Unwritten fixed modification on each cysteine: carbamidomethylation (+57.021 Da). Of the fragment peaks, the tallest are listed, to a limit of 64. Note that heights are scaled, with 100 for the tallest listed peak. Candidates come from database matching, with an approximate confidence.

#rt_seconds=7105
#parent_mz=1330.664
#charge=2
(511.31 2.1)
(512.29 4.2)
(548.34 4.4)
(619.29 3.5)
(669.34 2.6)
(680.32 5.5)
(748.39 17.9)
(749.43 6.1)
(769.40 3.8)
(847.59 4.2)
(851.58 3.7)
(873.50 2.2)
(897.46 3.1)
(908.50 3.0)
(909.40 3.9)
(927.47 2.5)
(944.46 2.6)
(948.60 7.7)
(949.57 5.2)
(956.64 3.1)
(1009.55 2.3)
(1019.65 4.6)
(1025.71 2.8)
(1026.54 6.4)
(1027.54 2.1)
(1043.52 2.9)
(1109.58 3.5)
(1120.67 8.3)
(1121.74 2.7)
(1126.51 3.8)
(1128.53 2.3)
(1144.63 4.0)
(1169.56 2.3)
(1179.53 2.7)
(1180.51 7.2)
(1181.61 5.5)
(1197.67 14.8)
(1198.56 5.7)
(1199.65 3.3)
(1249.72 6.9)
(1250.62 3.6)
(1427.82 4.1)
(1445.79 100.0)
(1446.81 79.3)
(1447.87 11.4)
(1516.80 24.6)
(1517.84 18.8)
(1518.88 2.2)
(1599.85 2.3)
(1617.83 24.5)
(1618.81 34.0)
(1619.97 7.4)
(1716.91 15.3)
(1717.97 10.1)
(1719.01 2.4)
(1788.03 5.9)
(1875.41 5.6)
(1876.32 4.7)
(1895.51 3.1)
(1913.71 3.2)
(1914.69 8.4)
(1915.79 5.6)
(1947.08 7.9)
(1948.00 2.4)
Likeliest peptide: QIDGDSVASAVTAPVETATVEAGTNTR
Confidence in the match: 99%
Mods: none
Chemical formula: C109H182N32O45
Monoisotopic mass: 2659.2937 Da
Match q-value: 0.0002
Source protein: FecR protein domain-containing protein (B9G79_06095, A0A1Z3N6U7)
Species: Bdellovibrio bacteriovorus
Neutral mass: 2659.313 Da
Order taken from the database: Q1-S9, P14-V15, G23-R27
Ion assignments: 1445.79 (y14) | 1446.81 (y14 iso1) | 1516.80 (y15) | 1617.83 (y16) | 1517.84 (y15 iso1) | 748.39 (y7) | 1716.91 (y17) | 1197.67 (b13-H2O) | 1717.97 (y17 iso1) | 1120.67 (y11) | 948.60 (y9) | 1249.72 (y12) | 1026.54 (b11-NH3) | 749.43 (y7 iso1) | 1788.03 (y18) | 949.57 (y9 iso1) | 1019.65 (y10) | 548.34 (y5) | 847.59 (y8) | 512.29 (b5-NH3) | 1427.82 (y14-H2O) | 1144.63 (b12) | 769.40 (b8-NH3) | 1250.62 (y12 iso1) | 619.29 (y6) | 1043.52 (b11) | 1025.71 (b11-H2O) | 1121.74 (y11 iso1) | 944.46 (b10) | 927.47 (b10-NH3) | 1599.85 (y16-H2O) | 873.50 (b9) | 511.31 (b5-H2O) | 1027.54 (b11-NH3 iso1)

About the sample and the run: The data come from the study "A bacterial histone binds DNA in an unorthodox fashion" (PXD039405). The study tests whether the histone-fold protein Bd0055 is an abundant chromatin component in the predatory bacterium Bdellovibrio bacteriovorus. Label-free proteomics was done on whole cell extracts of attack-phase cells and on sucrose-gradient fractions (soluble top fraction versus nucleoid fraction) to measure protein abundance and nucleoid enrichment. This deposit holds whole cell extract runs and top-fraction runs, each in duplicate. Recorded for this sample: organism: Bdellovibrio bacteriovorus; material: cells; extract: sucrose gradient top fraction (soluble cytosolic proteins); method: LTQ Orbitrap Velos, CID, 120 min stepped gradient. The enzyme used for digestion was trypsin. Note that fragmentation was by CID. Fragments were measured at unit resolution, so match them within 0.5 m/z.